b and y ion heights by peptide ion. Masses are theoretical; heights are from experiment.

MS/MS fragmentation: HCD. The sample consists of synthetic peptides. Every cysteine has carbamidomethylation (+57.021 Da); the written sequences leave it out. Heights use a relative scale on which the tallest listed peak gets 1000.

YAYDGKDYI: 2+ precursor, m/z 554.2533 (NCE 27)
x=132.102 y=150 [y1]
x=235.108 y=730 [b2]
x=295.165 y=40 [y2]
x=398.171 y=40 [b3]
x=437.203 y=90 [y7^2+]
x=513.198 y=40 [b4]
x=538.287 y=40 [y4]
x=595.309 y=290 [y5]
x=710.336 y=400 [y6]
x=813.341 y=180 [b7]
x=873.399 y=1000 [y7]
x=944.436 y=400 [y8]
x=976.405 y=130 [b8]

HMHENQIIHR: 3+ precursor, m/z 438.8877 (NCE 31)
x=156.593 y=40 [y2^2+]
x=175.119 y=480 [y1]
x=203.586 y=40 [b3^2+]
x=213.135 y=60 [y3^2+]
x=268.108 y=80 [b4^2+]
x=269.107 y=270 [b2]
x=312.178 y=350 [y2]
x=325.129 y=390 [b5^2+]
x=389.158 y=670 [b6^2+]
x=406.166 y=140 [b3]
x=425.262 y=1000 [y3]
x=523.778 y=120 [y8^2+]
x=535.208 y=120 [b4]
x=538.346 y=380 [y4]
x=649.251 y=130 [b5]
x=666.405 y=160 [y5]
x=777.310 y=230 [b6]
x=780.448 y=90 [y6]
x=909.490 y=90 [y7]

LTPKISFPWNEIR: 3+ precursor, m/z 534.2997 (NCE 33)
x=175.119 y=210 [y1]
x=215.139 y=480 [b2]
x=266.148 y=10 [y4^2+]
x=288.203 y=180 [y2]
x=407.714 y=550 [y6^2+]
x=417.246 y=180 [y3]
x=440.287 y=20 [b4]
x=481.248 y=20 [y7^2+]
x=531.289 y=1000 [y4]
x=553.371 y=20 [b5]
x=640.403 y=40 [b6]
x=645.354 y=100 [y10^2+]
x=693.880 y=270 [y11^2+]
x=717.368 y=540 [y5]
x=744.404 y=30 [y12^2+]
x=787.471 y=150 [b7]
x=814.421 y=620 [y6]
x=961.489 y=80 [y7]
x=1048.521 y=290 [y8]
x=1161.605 y=220 [y9]

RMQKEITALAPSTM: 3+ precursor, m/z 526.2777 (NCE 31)
x=150.058 y=1000 [y1]
x=251.106 y=450 [y2]
x=288.149 y=30 [b2]
x=337.176 y=90 [b5^2+]
x=393.718 y=140 [b6^2+]
x=416.207 y=100 [b3]
x=435.191 y=130 [y4]
x=444.242 y=80 [b7^2+]
x=479.761 y=230 [b8^2+]
x=536.303 y=280 [b9^2+]
x=544.302 y=80 [b4]
x=571.821 y=550 [b10^2+]
x=620.348 y=100 [b11^2+]
x=645.342 y=20 [y12^2+]
x=663.864 y=80 [b12^2+]
x=673.345 y=90 [b5]
x=714.387 y=30 [b13^2+]
x=786.429 y=70 [b6]
x=887.477 y=110 [b7]
x=958.514 y=60 [b8]
x=1071.598 y=70 [b9]
x=1142.635 y=230 [b10]

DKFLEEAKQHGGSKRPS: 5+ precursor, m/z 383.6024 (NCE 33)
x=106.050 y=80 [y1]
x=203.103 y=390 [y2]
x=244.129 y=500 [b2]
x=244.153 y=40 [y4^2+]
x=275.816 y=40 [y8^3+]
x=287.669 y=70 [y5^2+]
x=316.180 y=110 [y6^2+]
x=317.166 y=80 [b5^2+]
x=344.690 y=570 [y7^2+]
x=359.204 y=300 [y3]
x=361.200 y=200 [y10^3+]
x=381.687 y=40 [b6^2+]
x=384.879 y=380 [y11^3+]
x=391.198 y=860 [b3]
x=413.220 y=710 [y8^2+]
x=447.558 y=30 [b12^3+]
x=470.908 y=50 [y13^3+]
x=477.249 y=210 [y9^2+]
x=487.299 y=200 [y4]
x=504.282 y=260 [b4]
x=508.602 y=70 [y14^3+]
x=541.297 y=360 [y10^2+]
x=574.331 y=260 [y5]
x=576.815 y=310 [y11^2+]
x=631.352 y=410 [y6]
x=633.324 y=90 [b5]
x=641.337 y=160 [y12^2+]
x=688.374 y=1000 [y7]
x=705.858 y=100 [y13^2+]
x=825.433 y=230 [y8]
x=953.491 y=60 [y9]

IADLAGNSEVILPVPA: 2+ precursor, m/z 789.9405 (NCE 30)
x=187.108 y=1000 [y2]
x=286.176 y=20 [y3]
x=300.155 y=30 [b3]
x=383.229 y=50 [y4]
x=484.277 y=20 [b5]
x=496.313 y=20 [y5]
x=655.341 y=20 [b7]
x=871.416 y=40 [b9]
x=970.484 y=120 [b10]
x=1083.568 y=90 [b11]
x=1196.652 y=40 [b12]